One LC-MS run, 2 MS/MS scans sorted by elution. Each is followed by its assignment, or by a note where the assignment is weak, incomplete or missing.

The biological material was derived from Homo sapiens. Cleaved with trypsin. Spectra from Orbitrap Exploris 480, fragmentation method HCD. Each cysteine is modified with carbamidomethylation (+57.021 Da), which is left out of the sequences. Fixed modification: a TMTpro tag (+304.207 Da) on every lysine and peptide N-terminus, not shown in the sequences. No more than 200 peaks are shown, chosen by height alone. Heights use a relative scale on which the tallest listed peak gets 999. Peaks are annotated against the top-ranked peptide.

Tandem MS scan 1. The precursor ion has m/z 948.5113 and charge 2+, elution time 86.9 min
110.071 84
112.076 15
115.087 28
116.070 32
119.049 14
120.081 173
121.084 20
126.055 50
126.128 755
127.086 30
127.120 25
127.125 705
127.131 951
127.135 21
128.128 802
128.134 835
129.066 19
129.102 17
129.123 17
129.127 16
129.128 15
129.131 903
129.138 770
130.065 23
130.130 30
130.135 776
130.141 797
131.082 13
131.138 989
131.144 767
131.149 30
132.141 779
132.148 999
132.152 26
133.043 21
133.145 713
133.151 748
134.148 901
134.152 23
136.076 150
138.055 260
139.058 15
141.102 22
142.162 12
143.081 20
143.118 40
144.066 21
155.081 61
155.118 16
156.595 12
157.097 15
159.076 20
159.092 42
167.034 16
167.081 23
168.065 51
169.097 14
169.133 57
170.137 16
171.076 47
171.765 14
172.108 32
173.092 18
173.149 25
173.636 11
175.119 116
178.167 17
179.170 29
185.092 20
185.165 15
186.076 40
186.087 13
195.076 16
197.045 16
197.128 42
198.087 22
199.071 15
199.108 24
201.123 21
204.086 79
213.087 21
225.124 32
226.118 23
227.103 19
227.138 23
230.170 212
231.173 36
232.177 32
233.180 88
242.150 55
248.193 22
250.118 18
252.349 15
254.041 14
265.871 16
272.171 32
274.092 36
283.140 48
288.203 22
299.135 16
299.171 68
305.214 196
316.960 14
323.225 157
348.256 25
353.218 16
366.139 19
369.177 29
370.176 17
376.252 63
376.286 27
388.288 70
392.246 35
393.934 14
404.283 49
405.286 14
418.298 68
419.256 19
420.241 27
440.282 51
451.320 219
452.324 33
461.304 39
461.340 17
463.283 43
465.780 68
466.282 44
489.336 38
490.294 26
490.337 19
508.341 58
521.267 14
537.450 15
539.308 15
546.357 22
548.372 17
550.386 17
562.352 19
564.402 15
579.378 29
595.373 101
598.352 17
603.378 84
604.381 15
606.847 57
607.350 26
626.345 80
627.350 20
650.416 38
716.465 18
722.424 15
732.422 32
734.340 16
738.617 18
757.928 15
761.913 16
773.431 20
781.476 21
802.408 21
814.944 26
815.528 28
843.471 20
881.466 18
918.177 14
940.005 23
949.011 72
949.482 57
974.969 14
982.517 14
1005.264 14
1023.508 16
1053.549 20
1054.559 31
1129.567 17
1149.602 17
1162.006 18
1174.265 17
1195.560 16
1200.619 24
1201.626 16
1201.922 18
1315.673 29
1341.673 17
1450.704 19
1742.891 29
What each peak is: 120.081 -> immonium F | 121.084 -> immonium F M+1 | 126.128 -> reporter ion | 127.120 -> reporter ion | 127.125 -> reporter ion | 127.131 -> reporter ion | 127.135 -> reporter ion | 128.128 -> reporter ion | 128.134 -> reporter ion | 129.127 -> reporter ion | 129.128 -> reporter ion | 129.131 -> reporter ion | 129.138 -> reporter ion | 130.130 -> reporter ion | 130.135 -> reporter ion | 130.141 -> reporter ion | 131.138 -> reporter ion | 131.144 -> reporter ion | 131.149 -> reporter ion | 132.141 -> reporter ion | 132.148 -> reporter ion | 132.152 -> reporter ion | 133.145 -> reporter ion | 133.151 -> reporter ion | 134.148 -> reporter ion | 134.152 -> reporter ion | 136.076 -> immonium Y | 305.214 -> whole tag | 419.256 -> b1 | 451.320 -> y1 | 452.324 -> y1 M+1 | 490.294 -> b2 | 603.378 -> b3 | 604.381 -> b3 M+1 | 732.422 -> b4 | 843.471 -> y4 | 940.005 -> precursor-NH3²⁺ | 982.517 -> b6 | 1053.549 -> b7 | 1200.619 -> b8 | 1201.626 -> b8 M+1
Peptide call: NALESYAFNMK 0.70

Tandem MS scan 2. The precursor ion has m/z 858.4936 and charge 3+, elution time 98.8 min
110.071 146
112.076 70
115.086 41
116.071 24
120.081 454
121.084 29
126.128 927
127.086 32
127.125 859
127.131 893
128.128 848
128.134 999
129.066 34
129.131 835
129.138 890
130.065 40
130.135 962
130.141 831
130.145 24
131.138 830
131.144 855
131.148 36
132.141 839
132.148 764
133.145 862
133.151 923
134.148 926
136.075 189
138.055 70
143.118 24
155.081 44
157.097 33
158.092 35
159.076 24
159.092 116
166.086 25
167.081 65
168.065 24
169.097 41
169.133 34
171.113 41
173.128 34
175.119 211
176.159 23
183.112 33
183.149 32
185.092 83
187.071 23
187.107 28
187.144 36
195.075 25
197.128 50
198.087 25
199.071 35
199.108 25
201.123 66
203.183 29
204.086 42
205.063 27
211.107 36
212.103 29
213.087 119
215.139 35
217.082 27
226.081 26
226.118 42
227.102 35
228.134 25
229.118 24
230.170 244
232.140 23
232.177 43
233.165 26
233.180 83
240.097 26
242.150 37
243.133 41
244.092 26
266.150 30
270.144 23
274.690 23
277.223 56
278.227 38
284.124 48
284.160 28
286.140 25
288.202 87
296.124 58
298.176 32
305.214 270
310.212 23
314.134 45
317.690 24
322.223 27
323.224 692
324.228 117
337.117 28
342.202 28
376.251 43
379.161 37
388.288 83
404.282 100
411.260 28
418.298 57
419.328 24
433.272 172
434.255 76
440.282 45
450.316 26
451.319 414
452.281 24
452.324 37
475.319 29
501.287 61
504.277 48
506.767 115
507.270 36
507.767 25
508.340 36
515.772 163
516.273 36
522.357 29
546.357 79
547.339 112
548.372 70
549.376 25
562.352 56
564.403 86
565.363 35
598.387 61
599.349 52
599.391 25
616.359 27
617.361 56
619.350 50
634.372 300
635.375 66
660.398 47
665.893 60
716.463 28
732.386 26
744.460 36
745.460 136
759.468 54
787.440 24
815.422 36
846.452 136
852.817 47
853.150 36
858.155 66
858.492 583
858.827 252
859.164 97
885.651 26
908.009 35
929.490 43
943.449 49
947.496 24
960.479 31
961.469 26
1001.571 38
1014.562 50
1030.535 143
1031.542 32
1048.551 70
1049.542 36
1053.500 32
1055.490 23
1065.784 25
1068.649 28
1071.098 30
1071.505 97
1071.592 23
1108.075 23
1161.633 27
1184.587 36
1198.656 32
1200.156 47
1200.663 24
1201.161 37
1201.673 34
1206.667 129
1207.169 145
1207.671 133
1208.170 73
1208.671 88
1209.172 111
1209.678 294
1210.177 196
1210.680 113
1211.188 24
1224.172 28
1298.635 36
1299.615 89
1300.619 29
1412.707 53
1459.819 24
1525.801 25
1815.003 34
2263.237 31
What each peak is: 120.081 -> immonium F | 121.084 -> immonium F M+1 | 126.128 -> reporter ion | 127.125 -> reporter ion | 127.131 -> reporter ion | 128.128 -> reporter ion | 128.134 -> reporter ion | 129.131 -> reporter ion | 129.138 -> reporter ion | 130.135 -> reporter ion | 130.141 -> reporter ion | 130.145 -> reporter ion | 131.138 -> reporter ion | 131.144 -> reporter ion | 131.148 -> reporter ion | 132.141 -> reporter ion | 132.148 -> reporter ion | 133.145 -> reporter ion | 133.151 -> reporter ion | 134.148 -> reporter ion | 136.075 -> immonium Y | 305.214 -> whole tag | 433.272 -> b1 | 451.319 -> y1 | 452.324 -> y1 M+1 | 546.357 -> b2 | 598.387 -> y2 | 599.391 -> y2 M+1 | 660.398 -> b3 | 665.893 -> y8²⁺ | 759.468 -> b4 | 852.817 -> precursor-NH3³⁺ | 853.150 -> precursor-NH3³⁺ M+1 | 858.492 -> precursor³⁺ | 858.827 -> precursor³⁺ M+1 | 859.164 -> precursor³⁺ M+2 | 908.009 -> y13²⁺ | 1001.571 -> b7 | 1014.562 -> y15²⁺ | 1068.649 -> y6 | 1071.098 -> y16²⁺ | 1071.592 -> y16²⁺ M+1 | 1459.819 -> y9 | 1815.003 -> y13
Peptide call: QINVGNALEYVSRNIFK 0.90
Formula: C104[13C]14H191N27[15N]4O32
Precursor mass error: -1.3 ppm
Protein match: Collagen alpha-3(VI) chain (COL6A3, P12111)
Species: Homo sapiens
Residues whose order the peaks leave open: G5-A7, Y10-V11, S12-I15